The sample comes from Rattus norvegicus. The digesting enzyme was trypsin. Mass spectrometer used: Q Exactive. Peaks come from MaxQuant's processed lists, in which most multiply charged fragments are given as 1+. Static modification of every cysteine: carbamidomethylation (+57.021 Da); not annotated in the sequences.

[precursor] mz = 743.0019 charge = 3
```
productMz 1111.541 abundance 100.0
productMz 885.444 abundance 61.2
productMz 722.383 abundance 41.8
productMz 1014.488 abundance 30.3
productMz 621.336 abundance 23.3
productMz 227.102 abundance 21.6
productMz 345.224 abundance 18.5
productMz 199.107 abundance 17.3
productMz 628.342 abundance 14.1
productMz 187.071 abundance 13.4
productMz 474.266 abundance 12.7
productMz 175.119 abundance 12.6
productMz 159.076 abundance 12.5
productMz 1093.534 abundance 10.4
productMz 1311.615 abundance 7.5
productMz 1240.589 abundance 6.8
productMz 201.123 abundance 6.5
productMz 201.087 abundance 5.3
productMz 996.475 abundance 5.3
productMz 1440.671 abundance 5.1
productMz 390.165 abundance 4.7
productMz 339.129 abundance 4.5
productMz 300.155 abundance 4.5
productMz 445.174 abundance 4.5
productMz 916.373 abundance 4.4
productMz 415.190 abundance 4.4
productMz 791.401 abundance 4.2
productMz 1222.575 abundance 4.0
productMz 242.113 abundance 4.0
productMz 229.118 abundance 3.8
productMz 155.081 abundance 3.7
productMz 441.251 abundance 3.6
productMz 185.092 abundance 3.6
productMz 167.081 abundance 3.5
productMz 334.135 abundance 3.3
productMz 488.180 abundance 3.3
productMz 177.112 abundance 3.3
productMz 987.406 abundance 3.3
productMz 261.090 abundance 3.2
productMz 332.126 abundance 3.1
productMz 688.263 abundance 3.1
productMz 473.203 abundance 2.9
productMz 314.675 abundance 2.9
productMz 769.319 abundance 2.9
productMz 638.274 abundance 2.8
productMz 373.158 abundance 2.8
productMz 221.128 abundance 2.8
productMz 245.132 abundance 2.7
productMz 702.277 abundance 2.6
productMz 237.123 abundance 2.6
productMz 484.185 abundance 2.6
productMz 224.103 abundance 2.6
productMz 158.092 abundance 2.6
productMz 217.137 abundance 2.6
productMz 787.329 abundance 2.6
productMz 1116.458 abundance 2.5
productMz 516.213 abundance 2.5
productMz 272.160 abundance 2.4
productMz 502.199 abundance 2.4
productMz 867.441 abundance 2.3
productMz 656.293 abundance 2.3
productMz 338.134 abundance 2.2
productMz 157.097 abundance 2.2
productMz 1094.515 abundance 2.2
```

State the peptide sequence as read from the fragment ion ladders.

Precursor record: m/z 743.0019 | charge 3+ | neutral mass 2225.984 Da.

Start at 19.018 (water plus a proton) and follow the y series from the C-terminus:
y1 175.119: +156.101 = R
y3 345.224: +170.105 = a gap that fits A + V, or G + L/I (order open)
y4 474.266: +129.042 = E
y5 621.336: +147.070 = F
y6 722.383: +101.047 = T
y7 885.444: +163.061 = Y
y8 1014.488: +129.044 = E
y9 1111.541: +97.053 = P
y10 1240.589: +129.048 = E
y11 1311.615: +71.026 = A
y12 1440.671: +129.056 = E
MH+ minus the last y ion: 786.32 = an unread stretch

From a start of one proton (1.007), the b ions read from the N-terminal end:
b 187.071: +186.064 = a gap that fits W, or A + D, or E + G (order open)
b 300.155: +113.084 = L/I
b 656.293: +356.138 = an unread stretch
b 787.329: +131.036 = M
b 916.373: +129.044 = E
b 987.406: +71.033 = A
b 1116.458: +129.052 = E

From these steps alone: {186.064}L{356.138}MEAEPEYTFE{170.105}R. Each L may be isoleucine.

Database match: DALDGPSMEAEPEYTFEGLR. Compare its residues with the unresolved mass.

Gap 186.064 -> DA (186.064)
Gap 356.138 -> DGPS (356.133)
Gap 170.105 -> GL (170.106)
The peptide's calculated mass is 2225.979 Da.

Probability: 99%
Peak identities:
155.08,GP internal
157.10,PS-CO internal
158.09,y1-NH3
159.08,a2
167.08,PS-H2O internal
175.12,y1
185.09,PS internal
187.07,b2
199.11,EP-CO internal
201.09,EA internal
201.12,LD-CO internal
224.10,GPS-H2O internal
227.10,EP internal
229.12,LD internal
242.11,GPS internal
261.09,ME internal
272.16,a3
300.16,b3
332.13,MEA internal
345.22,y3
390.17,PEY internal
445.17,PSME internal
474.27,y4
516.21,PSMEA internal
621.34,y5
638.27,b7-H2O
656.29,b7
722.38,y6
769.32,b8-H2O
787.33,b8
867.44,y7-H2O
885.44,y7
916.37,b9
987.41,b10
996.48,y8-H2O
1014.49,y8
1093.53,y9-H2O
1094.52,y9-NH3
1111.54,y9
1116.46,b11
1222.58,y10-H2O
1240.59,y10
1311.62,y11
1440.67,y12